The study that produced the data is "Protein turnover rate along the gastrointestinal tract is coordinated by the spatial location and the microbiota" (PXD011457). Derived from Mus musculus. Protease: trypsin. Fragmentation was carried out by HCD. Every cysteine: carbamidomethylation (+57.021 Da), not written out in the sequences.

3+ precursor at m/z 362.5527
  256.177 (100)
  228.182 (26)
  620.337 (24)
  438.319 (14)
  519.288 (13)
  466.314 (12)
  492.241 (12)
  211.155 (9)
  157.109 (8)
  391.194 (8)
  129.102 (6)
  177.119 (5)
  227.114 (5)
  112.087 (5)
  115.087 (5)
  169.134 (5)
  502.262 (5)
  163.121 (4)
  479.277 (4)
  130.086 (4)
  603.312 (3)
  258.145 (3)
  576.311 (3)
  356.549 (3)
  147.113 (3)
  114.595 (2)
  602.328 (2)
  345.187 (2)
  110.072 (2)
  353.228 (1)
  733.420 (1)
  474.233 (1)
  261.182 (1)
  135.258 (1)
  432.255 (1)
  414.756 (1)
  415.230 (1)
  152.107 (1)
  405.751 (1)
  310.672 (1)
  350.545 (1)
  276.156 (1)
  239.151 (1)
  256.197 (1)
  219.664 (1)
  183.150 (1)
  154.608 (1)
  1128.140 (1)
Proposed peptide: RVPLTSREK - 0.99
Calculated monoisotopic mass: 1084.6353 Da
Precursor mass error: +0.9 ppm
Matched intensity: 76%
Species: Mus musculus
Measured neutral mass: 1084.636 Da
Residues whose order the peaks leave open: R1-V2
What each peak is: 256.177 -> b2, 228.182 -> a2, 620.337 -> y5, 438.319 -> a4, 519.288 -> y4, 466.314 -> b4, 129.102 -> y1-H2O, 177.119 -> b3^2+, 112.087 -> R-NH3 immonium, 502.262 -> y4-NH3, 130.086 -> y1-NH3, 603.312 -> y5-NH3, 258.145 -> y2-H2O, 356.549 -> precursor-H2O^3+, 147.113 -> y1, 602.328 -> y5-H2O, 345.187 -> internal-TSR, 353.228 -> b3, 733.420 -> y6, 474.233 -> internal-TSRE, 432.255 -> y3, 415.230 -> y3-NH3, 405.751 -> b7^2+, 310.672 -> y5^2+, 276.156 -> y2, 239.151 -> b2-NH3